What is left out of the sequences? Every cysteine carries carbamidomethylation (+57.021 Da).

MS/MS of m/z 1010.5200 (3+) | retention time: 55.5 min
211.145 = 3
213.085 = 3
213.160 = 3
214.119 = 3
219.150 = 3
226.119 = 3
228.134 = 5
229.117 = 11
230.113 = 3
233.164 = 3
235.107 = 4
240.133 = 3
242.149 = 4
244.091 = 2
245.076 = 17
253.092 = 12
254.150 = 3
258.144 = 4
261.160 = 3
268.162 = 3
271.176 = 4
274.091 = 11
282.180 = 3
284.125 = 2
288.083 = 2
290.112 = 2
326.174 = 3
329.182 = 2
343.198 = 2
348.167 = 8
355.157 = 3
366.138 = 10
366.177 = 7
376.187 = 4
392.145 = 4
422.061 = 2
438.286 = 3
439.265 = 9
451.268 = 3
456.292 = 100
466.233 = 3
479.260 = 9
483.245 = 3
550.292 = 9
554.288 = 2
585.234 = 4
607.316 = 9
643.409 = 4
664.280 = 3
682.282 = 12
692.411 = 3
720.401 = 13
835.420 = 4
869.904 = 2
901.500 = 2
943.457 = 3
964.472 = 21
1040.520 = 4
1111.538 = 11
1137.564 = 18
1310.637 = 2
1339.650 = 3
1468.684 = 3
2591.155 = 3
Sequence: HDLIAGIDEFLDEVIVLPPGEWDPAIR
Posterior probability: 99%
Competing matches: nothing close
Elemental formula: C140H213N33O42 | Calculated mass: 3028.5546 Da | Matched intensity: 76%
Marked peaks:
- 211.145: int LP
- 213.085: int DP
- 213.160: int VI
- 229.117: int DL
- 233.164: int FL-CO
- 240.133: b4 2+
- 242.149: int IAG
- 245.076: int DE
- 253.092: b2
- 261.160: int FL
- 271.176: y2-NH3
- 282.180: int PAI
- 284.125: int PGE
- 348.167: b3-H2O
- 366.177: b3
- 376.187: int FLD
- 392.145: int DEF
- 439.265: y4-NH3
- 456.292: y4
- 479.260: b4
- 550.292: b5
- 554.288: y5-NH3
- 607.316: b6
- 682.282: int PPGEWD
- 692.411: a7
- 720.401: b7
- 835.420: b8
- 943.457: y8
- 964.472: b9
- 1040.520: y9
- 1111.538: b10
- 1137.564: y10
- 1339.650: b12
- 1468.684: b13

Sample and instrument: Source species: Homo sapiens. Enzymatic digestion was performed using trypsin. Precursors were fragmented using HCD.